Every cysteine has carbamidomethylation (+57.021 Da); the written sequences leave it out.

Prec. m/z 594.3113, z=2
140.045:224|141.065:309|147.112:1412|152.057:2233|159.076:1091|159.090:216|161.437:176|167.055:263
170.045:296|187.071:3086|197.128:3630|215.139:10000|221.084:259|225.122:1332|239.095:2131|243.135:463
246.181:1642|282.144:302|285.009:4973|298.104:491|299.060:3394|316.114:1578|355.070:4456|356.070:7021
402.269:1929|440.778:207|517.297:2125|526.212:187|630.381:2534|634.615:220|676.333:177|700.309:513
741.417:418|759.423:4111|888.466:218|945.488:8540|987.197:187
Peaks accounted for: 147.112 is y1 +K; 246.181 is y2 +V; 402.269 is y4 +GV; 517.297 is y5 +D; 630.381 is y6 +L; 759.423 is y7 +E; 888.466 is y8 +E; 945.488 is y9 +G; 243.135 is b2 +EI; 741.417 is y7-H2O; 225.122 is b2-H2O; 282.144 is b3-H2O; 215.139 is a2; 159.076 is int GE-CO; 187.071 is int GE; 298.104 is int GEE-H2O; 316.114 is int GEE
Assignment: EIGEELDGVVK
Confidence: confident, 99%
Modified residues: none; Formula: C51H86N12O20; Monoisotopic mass: 1186.6081 Da; Precursor mass error: -0.1 ppm; Explained intensity: 57%; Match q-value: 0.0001; Protein match: Transcription initiation factor TFIID subunit 5 (CELE_K09E9.3, A0A5E4LZ74); Precursor neutral mass: 1186.608 Da; Order not fixed by the main ion series: E1-I2, G8-V9

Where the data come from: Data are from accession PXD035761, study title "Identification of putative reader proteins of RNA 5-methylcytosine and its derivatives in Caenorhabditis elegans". organism=Caenorhabditis elegans. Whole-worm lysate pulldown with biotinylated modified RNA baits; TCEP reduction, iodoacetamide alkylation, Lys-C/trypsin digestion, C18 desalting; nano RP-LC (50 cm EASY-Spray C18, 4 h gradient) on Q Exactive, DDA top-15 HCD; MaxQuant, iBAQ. The sample: material: whole worm lysate, RNA bait pulldown; time: gravid adult; medium: NGM plates with E. coli HB101. The proteins were cleaved with trypsin. MS instrument: Q Exactive. Fragment m/z values are singly charged equivalents where a charge could be assigned, and as recorded otherwise.